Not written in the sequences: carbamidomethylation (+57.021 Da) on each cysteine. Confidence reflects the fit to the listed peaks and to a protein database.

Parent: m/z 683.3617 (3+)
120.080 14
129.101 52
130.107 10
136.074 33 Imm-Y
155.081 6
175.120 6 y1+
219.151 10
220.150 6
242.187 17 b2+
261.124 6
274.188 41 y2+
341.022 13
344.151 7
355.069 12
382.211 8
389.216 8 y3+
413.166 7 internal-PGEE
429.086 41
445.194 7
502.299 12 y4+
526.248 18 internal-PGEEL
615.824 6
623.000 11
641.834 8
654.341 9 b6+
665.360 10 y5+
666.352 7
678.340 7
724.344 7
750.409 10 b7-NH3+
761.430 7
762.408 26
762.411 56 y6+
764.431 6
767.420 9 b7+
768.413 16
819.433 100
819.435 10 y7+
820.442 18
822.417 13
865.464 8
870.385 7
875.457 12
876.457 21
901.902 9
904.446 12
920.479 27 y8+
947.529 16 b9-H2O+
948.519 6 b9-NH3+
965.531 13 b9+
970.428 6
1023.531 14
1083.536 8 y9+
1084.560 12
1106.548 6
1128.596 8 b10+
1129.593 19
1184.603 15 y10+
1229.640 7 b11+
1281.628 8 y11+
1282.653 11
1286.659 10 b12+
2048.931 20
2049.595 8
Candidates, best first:
1. LKPGEELPTYTGPYIDVR | 99%
Mass error: +0.3 ppm; Precursor neutral mass: 2047.063 Da

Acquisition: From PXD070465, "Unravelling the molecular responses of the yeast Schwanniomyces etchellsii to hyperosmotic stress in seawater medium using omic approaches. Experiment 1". Digested with trypsin. These spectra were measured on TripleTOF 6600+.